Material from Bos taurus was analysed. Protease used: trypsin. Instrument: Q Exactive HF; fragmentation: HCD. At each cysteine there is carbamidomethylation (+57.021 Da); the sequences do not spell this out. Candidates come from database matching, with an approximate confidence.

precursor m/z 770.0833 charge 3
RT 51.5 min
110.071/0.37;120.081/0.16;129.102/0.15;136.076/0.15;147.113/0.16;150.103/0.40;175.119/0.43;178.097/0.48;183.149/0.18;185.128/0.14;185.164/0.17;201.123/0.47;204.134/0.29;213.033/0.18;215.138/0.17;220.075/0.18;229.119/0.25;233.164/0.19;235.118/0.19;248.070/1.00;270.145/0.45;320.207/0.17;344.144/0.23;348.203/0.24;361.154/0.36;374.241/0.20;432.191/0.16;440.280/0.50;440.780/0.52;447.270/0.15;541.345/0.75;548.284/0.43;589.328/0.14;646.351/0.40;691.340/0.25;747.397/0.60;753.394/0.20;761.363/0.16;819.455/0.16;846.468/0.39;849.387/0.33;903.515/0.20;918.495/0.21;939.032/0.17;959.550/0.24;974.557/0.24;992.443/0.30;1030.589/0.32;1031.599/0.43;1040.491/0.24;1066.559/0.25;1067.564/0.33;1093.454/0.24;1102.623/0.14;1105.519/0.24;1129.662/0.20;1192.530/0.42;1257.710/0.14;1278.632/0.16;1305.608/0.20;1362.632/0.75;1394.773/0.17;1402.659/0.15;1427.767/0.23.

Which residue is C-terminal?
Lysine, symbol K.

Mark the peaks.
y1 at 147.11; y2 at 204.13; y4 at 374.24; y7 at 589.33; y8 at 646.35; y9 at 747.40; y10 at 846.47; y11 at 959.55; y12 at 1030.59; y13 at 1129.66; y14 at 1257.71; y15 at 1394.77; y19^2+ at 903.52; y20^2+ at 939.03; y21^2+ at 974.56; b2 at 248.07; b3 at 361.15; b4 at 432.19; y1-18 at 129.10; a2 at 220.08; immonium H at 110.07

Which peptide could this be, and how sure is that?
SCLAAGLLQHQVAIVTGGGTGIGK
P(correct): 0.99

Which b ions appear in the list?
b2, b3 and b4.